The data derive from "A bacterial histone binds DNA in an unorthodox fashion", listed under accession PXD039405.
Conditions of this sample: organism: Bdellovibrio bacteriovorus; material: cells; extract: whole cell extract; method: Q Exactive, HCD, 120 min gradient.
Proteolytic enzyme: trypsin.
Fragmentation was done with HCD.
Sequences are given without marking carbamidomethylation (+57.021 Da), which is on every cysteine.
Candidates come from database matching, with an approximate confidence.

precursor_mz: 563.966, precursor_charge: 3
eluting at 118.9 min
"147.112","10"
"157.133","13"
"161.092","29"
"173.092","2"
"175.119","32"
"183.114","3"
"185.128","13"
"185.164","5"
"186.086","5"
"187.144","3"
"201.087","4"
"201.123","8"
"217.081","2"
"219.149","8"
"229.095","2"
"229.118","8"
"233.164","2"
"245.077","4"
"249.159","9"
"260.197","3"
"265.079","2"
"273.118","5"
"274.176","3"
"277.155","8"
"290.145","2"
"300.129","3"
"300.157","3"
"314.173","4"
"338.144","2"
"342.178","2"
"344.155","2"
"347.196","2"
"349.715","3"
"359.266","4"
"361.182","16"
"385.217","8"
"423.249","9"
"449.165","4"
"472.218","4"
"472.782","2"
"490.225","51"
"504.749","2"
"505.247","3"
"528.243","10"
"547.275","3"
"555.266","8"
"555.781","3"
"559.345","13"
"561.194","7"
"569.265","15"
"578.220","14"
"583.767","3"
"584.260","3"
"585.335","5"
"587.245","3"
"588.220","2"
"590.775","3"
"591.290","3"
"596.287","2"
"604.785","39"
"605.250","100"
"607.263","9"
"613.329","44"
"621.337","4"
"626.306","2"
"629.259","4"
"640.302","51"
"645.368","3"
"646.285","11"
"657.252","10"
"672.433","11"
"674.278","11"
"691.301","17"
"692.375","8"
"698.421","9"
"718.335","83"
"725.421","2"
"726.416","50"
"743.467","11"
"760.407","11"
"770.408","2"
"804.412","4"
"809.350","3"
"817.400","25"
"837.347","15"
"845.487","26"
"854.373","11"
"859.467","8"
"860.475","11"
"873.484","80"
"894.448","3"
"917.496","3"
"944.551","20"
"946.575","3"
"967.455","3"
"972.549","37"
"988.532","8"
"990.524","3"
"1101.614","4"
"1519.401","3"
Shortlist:
  LDRVEIFVLDEADR (99%)
Modifications: none | Chemical formula: C74H120N20O25 | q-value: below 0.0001 | From protein: DEAD-box ATP-dependent RNA helicase RhpA (B9G79_17150, A0A1Z3NCK8) | Residues: 149-162 | Taxon: Bdellovibrio bacteriovorus | Residues the ladder does not order: L1-D2, V4-E5
Ion assignments: internal EA-CO = 173.092 | y1 = 175.119 | internal EA = 201.087 | a2 = 201.123 | internal DE-CO = 217.081 | b2 = 229.118 | internal DE = 245.077 | y2-NH3 = 273.118 | y2 = 290.145 | y3-NH3 = 344.155 | y3 = 361.182 | b3 = 385.217 | y4-H2O = 472.218 | y4 = 490.225 | a5 = 585.335 | y5-H2O = 587.245 | y5-NH3 = 588.220 | y5 = 605.250 | b5 = 613.329 | a6 = 698.421 | y6 = 718.335 | b6 = 726.416 | y7 = 817.400 | a7 = 845.487 | b7 = 873.484 | a8 = 944.551 | b8 = 972.549